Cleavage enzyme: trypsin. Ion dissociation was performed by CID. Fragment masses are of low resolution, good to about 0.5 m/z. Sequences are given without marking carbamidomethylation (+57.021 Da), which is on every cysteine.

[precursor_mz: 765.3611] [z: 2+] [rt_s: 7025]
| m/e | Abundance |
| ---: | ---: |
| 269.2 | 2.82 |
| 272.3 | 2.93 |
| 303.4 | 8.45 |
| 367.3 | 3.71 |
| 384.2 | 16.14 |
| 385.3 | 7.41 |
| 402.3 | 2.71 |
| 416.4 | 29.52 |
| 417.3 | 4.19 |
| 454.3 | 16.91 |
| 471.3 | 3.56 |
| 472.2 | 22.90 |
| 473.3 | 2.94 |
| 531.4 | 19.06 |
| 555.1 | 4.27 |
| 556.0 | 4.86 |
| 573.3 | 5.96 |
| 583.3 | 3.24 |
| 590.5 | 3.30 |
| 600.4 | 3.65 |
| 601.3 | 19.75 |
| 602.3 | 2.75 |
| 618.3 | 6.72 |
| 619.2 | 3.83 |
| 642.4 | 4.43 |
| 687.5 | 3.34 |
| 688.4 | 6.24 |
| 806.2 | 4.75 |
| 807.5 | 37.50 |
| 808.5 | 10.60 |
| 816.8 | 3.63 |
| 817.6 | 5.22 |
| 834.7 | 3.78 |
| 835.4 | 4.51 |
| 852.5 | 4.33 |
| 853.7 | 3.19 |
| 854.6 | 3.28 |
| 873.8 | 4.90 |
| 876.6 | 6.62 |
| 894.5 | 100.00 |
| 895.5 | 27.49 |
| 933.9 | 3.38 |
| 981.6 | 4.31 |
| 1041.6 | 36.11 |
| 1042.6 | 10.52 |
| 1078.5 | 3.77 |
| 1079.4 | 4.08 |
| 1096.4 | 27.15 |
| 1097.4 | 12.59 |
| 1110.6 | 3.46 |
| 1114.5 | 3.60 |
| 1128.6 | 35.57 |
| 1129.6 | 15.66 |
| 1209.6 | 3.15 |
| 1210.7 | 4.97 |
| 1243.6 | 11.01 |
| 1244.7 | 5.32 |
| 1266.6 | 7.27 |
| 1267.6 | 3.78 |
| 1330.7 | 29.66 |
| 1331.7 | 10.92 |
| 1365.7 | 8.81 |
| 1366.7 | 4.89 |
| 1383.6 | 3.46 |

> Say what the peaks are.
303.4: y3+, 416.4: y4+, 531.4: y5+, 807.5: y7+, 894.5: y8+, 1041.6: y9+, 1128.6: y10+, 1243.6: y11+, 1330.7: y12+, 402.3: b4+, 1114.5: b10+, 642.4: y6-H2O+, 876.6: y8-H2O+, 1110.6: y10-H2O+, 269.2: b3-H2O+, 384.2: b4-H2O+, 471.3: b5-H2O+, 472.2: b5-NH3+, 618.3: b6-H2O+, 852.5: b8-H2O+, 981.6: b9-H2O+, 1096.4: b10-H2O+, 1209.6: b11-H2O+, 1210.7: b11-NH3+, 1266.6: b12-H2O+, 1365.7: b13-H2O+, 417.3: y4+ isotope, 473.3: b5-NH3+ isotope, 808.5: y7+ isotope, 895.5: y8+ isotope, 1042.6: y9+ isotope, 1129.6: y10+ isotope, 1244.7: y11+ isotope, 1331.7: y12+ isotope

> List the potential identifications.
QASDSFSFEDLGVK [high]

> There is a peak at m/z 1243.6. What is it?
Ion y11+ is the peak at m/z 1243.6: the last 11 residues (DSFSFEDLGVK), charge 1+.

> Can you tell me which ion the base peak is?
The peak at m/z 894.5 is y8+: the last 8 residues (SFEDLGVK), charge 1+.